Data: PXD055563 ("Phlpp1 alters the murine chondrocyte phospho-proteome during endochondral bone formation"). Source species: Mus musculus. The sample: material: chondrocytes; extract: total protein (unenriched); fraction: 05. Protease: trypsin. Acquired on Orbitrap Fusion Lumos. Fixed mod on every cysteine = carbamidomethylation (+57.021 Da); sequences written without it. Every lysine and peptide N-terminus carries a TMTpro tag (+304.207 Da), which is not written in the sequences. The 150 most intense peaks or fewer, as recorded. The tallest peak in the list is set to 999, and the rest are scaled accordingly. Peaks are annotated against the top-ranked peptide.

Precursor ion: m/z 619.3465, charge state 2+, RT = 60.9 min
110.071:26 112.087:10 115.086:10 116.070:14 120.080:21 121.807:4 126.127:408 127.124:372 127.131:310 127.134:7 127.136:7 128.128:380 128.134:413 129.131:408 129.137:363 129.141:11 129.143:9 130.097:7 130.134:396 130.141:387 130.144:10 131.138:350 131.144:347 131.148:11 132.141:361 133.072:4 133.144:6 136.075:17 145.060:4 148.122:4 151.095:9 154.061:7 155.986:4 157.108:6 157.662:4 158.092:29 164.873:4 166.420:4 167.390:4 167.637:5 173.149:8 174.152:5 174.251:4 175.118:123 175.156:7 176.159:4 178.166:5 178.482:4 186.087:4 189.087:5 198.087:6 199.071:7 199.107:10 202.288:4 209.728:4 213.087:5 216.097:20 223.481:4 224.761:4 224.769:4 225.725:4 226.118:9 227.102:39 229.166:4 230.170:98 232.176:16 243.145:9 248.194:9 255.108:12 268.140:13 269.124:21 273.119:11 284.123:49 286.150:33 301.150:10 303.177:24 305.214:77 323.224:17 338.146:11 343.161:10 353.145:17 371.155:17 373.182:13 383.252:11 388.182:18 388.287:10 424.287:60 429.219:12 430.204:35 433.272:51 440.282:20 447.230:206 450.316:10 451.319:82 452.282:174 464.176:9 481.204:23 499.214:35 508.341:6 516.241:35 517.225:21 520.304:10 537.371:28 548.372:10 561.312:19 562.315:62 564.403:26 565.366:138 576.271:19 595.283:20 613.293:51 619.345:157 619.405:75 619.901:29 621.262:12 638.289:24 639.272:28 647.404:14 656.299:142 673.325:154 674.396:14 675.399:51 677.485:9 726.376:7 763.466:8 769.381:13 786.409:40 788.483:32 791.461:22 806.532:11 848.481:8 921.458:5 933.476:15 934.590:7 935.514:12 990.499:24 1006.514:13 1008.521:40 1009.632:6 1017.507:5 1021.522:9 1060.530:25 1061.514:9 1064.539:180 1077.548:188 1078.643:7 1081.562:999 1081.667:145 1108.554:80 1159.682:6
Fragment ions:
m/z 112.087: imm(R-17)
m/z 120.080: imm(F)
m/z 126.127: reporter
m/z 127.124: reporter
m/z 127.131: reporter
m/z 127.134: reporter
m/z 127.136: reporter
m/z 128.128: reporter
m/z 128.134: reporter
m/z 129.131: reporter
m/z 129.137: reporter
m/z 129.141: reporter
m/z 129.143: reporter
m/z 130.134: reporter
m/z 130.141: reporter
m/z 130.144: reporter
m/z 131.138: reporter
m/z 131.144: reporter
m/z 131.148: reporter
m/z 132.141: reporter
m/z 133.144: reporter
m/z 157.108: y(1)-18
m/z 158.092: y(1)-17
m/z 175.118: y(1)
m/z 255.108: internal-GSQ-18
m/z 273.119: internal-GSQ
m/z 284.123: internal-PEG
m/z 286.150: y(2)-17
m/z 303.177: y(2)
m/z 305.214: intact tag
m/z 371.155: internal-PEGS
m/z 373.182: y(3)-17
m/z 424.287: a(1)
m/z 429.219: y(4)-18
m/z 430.204: y(4)-17
m/z 447.230: y(4)
m/z 452.282: b(1)
m/z 499.214: internal-PEGSQ
m/z 537.371: a(2)
m/z 565.366: b(2)
m/z 576.271: y(5)
m/z 619.345: p(2+)
m/z 656.299: y(6)-17
m/z 673.325: y(6)
m/z 763.466: a(4)
m/z 769.381: y(7)-17
m/z 786.409: y(7)
m/z 791.461: b(4)
m/z 848.481: b(5)
m/z 935.514: b(6)
Sequence: FIPEGSQR [0.99]
Molecular formula: C49[13C]7H89N13[15N]2O16 | Calculated monoisotopic mass: 1236.6787 Da | Precursor error: -0.2 ppm | Explained intensity: 67% | From protein: Lysosomal acid glucosylceramidase (Gba1, P17439) | Taxon: Mus musculus | Neutral mass: 1236.678 Da | Order not shown by the fragments: none